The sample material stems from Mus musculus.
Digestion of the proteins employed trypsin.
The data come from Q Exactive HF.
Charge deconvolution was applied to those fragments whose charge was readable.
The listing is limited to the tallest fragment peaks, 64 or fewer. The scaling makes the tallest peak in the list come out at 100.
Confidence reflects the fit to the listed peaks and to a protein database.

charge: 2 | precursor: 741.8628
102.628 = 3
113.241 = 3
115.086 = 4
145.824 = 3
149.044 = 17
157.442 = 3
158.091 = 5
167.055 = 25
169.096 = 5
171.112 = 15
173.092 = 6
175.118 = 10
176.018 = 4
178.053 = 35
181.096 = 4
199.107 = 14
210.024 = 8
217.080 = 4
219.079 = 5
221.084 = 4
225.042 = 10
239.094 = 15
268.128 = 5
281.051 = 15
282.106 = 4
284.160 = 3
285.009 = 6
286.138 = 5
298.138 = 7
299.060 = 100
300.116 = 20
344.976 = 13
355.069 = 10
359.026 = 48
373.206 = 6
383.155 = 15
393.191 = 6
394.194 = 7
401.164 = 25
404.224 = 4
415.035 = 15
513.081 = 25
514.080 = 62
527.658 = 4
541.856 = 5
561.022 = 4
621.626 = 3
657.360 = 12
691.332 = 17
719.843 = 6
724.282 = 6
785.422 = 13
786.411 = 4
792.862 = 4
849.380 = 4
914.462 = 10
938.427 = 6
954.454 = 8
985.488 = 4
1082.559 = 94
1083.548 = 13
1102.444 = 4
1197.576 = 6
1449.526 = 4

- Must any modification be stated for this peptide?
  The answer is no.

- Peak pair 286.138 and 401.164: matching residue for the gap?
  The gap amounts to 115.026; the matching residue is aspartate (D) at residue mass 115.027.

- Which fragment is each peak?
  373.206 [y(3) +PEK], 657.360 [y(6) +GAR], 785.422 [y(7) +Q], 914.462 [y(8) +E], 985.488 [y(9) +A], 1082.559 [y(10) +P], 1197.576 [y(11) +D], 691.332 [y(13)^2+ +PS], 199.107 [b(2) +TP], 286.138 [b(3) +S], 401.164 [b(4) +D], 181.096 [b(2)-H2O], 268.128 [b(3)-H2O], 383.155 [b(4)-H2O], 171.112 [a(2)], 282.106 [int(PSD-H2O)], 298.138 [int(PAE)], 300.116 [int(PSD)]

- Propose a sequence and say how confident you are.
  TPSDPAEQGARPEK
How sure: 0.99

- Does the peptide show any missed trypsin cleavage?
  No site was missed.